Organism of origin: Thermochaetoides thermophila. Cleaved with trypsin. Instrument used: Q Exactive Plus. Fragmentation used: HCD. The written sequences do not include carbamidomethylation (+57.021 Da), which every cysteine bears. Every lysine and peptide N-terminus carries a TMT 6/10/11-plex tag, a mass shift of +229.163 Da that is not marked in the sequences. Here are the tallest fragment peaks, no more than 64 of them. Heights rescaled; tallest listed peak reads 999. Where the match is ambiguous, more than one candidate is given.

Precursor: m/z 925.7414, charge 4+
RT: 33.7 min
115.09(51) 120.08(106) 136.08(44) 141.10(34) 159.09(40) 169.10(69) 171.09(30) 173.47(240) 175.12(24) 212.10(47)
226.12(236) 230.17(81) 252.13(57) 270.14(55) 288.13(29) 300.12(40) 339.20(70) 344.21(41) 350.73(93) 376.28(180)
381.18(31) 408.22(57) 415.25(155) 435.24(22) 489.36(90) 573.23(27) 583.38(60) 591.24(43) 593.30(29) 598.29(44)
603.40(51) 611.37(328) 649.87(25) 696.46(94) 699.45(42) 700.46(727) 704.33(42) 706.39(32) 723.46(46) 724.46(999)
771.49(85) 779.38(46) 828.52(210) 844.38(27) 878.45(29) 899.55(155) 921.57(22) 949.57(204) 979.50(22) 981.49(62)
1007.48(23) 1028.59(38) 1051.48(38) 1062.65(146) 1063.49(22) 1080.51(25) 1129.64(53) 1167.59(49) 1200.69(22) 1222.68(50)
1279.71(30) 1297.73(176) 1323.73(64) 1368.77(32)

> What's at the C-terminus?
Lysine [K].

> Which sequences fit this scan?
NAPVLPQICTPSDGSFIGTFAPATEAGAPNIK [confident]

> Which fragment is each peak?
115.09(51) [unknown] 120.08(106) [imm(F)] 136.08(44) [unknown] 141.10(34) [internal-AP-CO] 159.09(40) [unknown] 169.10(69) [internal-AP] 171.09(30) [unknown] 173.47(240) [unknown] 175.12(24) [unknown] 212.10(47) [internal-PN]
226.12(236) [internal-PQ] 230.17(81) [tag ion] 252.13(57) [internal-PAT-H2O] 270.14(55) [internal-PAT] 288.13(29) [unknown] 300.12(40) [internal-PSD] 339.20(70) [internal-LPQ] 344.21(41) [b1] 350.73(93) [y4^2] 376.28(180) [y1]
381.18(31) [unknown] 408.22(57) [unknown] 415.25(155) [b2] 435.24(22) [unknown] 489.36(90) [y2] 573.23(27) [unknown] 583.38(60) [a4] 591.24(43) [internal-PSDGSF] 593.30(29) [unknown] 598.29(44) [unknown]
603.40(51) [y3] 611.37(328) [b4] 649.87(25) [unknown] 696.46(94) [a5] 699.45(42) [unknown] 700.46(727) [y4] 704.33(42) [unknown] 706.39(32) [unknown] 723.46(46) [unknown] 724.46(999) [b5]
771.49(85) [y5] 779.38(46) [unknown] 828.52(210) [y6] 844.38(27) [unknown] 878.45(29) [unknown] 899.55(155) [y7] 921.57(22) [a7] 949.57(204) [b7] 979.50(22) [unknown] 981.49(62) [unknown]
1007.48(23) [unknown] 1028.59(38) [y8] 1051.48(38) [unknown] 1062.65(146) [b8] 1063.49(22) [unknown] 1080.51(25) [unknown] 1129.64(53) [y9] 1167.59(49) [unknown] 1200.69(22) [y10] 1222.68(50) [b9]
1279.71(30) [y11-H2O] 1297.73(176) [y11] 1323.73(64) [b10] 1368.77(32) [y12]

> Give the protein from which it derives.
Glucoamylase (CTHT_0020730, G0S3E5, Chaetomium thermophilum), residues 508 to 539.

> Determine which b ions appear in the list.
b1, b2, b4, b5, b7, b8, b9 and b10.

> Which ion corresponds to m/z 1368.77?
mz=1368.77; ion=y12; description=the last 12 residues (APATEAGAPNIK), charge 1+

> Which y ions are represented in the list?
y1, y2, y3, y4, y5, y6, y7, y8, y9, y10, y11 and y12.